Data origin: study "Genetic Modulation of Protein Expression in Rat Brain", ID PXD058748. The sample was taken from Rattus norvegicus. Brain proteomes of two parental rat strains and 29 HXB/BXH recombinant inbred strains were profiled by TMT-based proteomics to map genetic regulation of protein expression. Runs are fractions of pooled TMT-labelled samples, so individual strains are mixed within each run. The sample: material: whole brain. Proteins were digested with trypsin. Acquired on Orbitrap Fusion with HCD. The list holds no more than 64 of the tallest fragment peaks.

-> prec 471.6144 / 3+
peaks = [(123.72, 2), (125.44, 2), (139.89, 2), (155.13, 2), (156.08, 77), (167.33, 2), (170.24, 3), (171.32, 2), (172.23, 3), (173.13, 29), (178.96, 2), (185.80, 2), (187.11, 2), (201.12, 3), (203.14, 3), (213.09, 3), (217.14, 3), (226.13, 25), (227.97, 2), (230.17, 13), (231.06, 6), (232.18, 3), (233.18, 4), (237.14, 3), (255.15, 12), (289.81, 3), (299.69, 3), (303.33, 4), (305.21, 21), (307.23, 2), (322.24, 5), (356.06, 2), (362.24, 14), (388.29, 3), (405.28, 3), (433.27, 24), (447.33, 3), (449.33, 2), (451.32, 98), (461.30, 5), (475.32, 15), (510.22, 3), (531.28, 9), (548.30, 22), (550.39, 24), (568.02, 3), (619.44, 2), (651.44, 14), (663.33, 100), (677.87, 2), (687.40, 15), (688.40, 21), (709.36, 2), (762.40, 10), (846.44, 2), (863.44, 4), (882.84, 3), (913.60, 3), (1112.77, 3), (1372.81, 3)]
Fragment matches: {"173.13": "VT-CO internal", "201.12": "VT internal", "231.06": "DD internal", "305.21": "tag ion", "405.28": "a1+", "433.27": "b1+", "451.32": "y1+", "531.28": "b2-NH3+", "548.30": "b2+", "550.39": "y2+", "651.44": "y3+", "663.33": "b3+", "762.40": "b4+", "863.44": "b5+"}
Interpretation: [+304.2071]-QDDVTVK[+304.2071] [confident, 99%]
Explained intensity: 55%; Cleavages seen: 6 of 6; Protein match: Monocarboxylate transporter 2 (Slc16a7, Q63344); Organism: Rattus norvegicus; Precursor neutral mass: 1411.821 Da; Order not shown by the fragments: none